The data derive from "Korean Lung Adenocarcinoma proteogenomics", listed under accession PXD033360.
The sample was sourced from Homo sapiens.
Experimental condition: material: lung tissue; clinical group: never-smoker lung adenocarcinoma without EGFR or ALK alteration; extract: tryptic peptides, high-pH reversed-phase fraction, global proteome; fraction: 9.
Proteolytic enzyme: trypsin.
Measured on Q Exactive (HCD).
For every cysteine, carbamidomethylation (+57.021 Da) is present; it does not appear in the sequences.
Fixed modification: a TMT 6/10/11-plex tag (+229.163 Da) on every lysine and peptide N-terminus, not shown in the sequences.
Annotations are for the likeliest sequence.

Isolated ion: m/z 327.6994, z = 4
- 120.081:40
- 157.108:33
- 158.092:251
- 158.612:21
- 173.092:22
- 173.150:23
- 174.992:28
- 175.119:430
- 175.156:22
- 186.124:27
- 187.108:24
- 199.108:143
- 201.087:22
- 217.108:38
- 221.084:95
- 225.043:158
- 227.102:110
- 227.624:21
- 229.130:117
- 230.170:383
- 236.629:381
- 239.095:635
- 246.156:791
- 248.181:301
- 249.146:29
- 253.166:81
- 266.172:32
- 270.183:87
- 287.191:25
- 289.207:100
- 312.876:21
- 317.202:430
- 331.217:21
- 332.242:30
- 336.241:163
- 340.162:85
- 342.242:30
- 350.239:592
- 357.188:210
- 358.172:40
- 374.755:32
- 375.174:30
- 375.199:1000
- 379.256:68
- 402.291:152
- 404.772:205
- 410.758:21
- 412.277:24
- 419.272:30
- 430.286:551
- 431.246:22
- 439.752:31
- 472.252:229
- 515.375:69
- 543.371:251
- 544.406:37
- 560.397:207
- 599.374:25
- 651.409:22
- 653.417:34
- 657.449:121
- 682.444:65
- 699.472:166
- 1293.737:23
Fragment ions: 157.108 = y1-H2O+ | 158.092 = y1-NH3+ | 173.092 = int(EA-CO) | 175.119 = y1+ | 199.108 = int(PE-CO) | 201.087 = int(EA) | 227.102 = int(PE) | 227.624 = y4-H2O++ | 229.130 = y2-NH3+ | 230.170 = whole tag | 236.629 = y4++ | 246.156 = y2+ | 289.207 = a1+ | 317.202 = b1+ | 350.239 = b4++ | 357.188 = y3-H2O+ | 358.172 = y3-NH3+ | 375.199 = y3+ | 402.291 = a2+ | 412.277 = b2-H2O+ | 430.286 = b2+ | 439.752 = y7++ | 472.252 = y4+ | 515.375 = a3+ | 543.371 = b3+ | 682.444 = b4-NH3+ | 699.472 = b4+
Leading candidate: SLLRHPEAR - near certain, 99%
Precursor error: +0.9 ppm
Cleavages seen: 8 of 8
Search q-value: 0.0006
Protein match: 2-oxoglutarate dehydrogenase complex component E1 (OGDH, Q02218)
Observed mass: 1306.768 Da
Residues whose order the peaks leave open: none